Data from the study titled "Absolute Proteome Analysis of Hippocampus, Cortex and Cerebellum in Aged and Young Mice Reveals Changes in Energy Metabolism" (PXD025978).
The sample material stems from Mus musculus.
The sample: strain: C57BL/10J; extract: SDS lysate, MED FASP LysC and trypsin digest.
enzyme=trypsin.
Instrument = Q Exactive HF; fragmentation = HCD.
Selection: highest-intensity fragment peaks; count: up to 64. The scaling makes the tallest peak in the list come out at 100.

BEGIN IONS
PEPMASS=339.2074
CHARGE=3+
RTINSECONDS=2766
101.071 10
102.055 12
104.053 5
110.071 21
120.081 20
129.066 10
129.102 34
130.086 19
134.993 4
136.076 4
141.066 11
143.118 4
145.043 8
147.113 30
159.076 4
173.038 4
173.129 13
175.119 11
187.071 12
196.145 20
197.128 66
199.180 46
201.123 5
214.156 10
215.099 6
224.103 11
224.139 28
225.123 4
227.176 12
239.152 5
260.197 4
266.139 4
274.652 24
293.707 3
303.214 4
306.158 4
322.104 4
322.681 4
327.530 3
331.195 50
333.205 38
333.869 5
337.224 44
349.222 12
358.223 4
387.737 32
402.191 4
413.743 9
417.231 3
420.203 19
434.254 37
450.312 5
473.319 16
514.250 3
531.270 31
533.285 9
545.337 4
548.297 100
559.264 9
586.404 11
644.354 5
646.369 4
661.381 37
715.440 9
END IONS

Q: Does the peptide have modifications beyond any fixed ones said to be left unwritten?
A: No, none.

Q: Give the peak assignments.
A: 147.113 [y1] | 303.214 [y2] | 434.254 [y3] | 548.297 [y4] | 274.652 [y4++] | 661.381 [y5] | 331.195 [y5++] | 387.737 [y6++] | 129.102 [y1-H2O] | 130.086 [y1-NH3] | 417.231 [y3-NH3] | 531.270 [y4-NH3] | 266.139 [y4-NH3++] | 644.354 [y5-NH3] | 322.681 [y5-NH3++] | 224.139 [b2-H2O] | 225.123 [b2-NH3] | 337.224 [b3-H2O] | 450.312 [b4-H2O] | 101.071 [a1] | 214.156 [a2] | 333.205 [prec-H2O+++] | 199.180 [internal LL-CO] | 227.176 [internal LL] | 402.191 [internal NMR] | 104.053 [Imm-M]

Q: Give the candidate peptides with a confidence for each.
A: QLLLNMRK
P(correct): 99%

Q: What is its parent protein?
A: Tyrosine-protein phosphatase non-receptor type 2 (Ptpn2, Q06180), residues 246 to 253.

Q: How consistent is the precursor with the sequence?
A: Compared with the calculated m/z (339.2075), the error amounts to -0.4 ppm.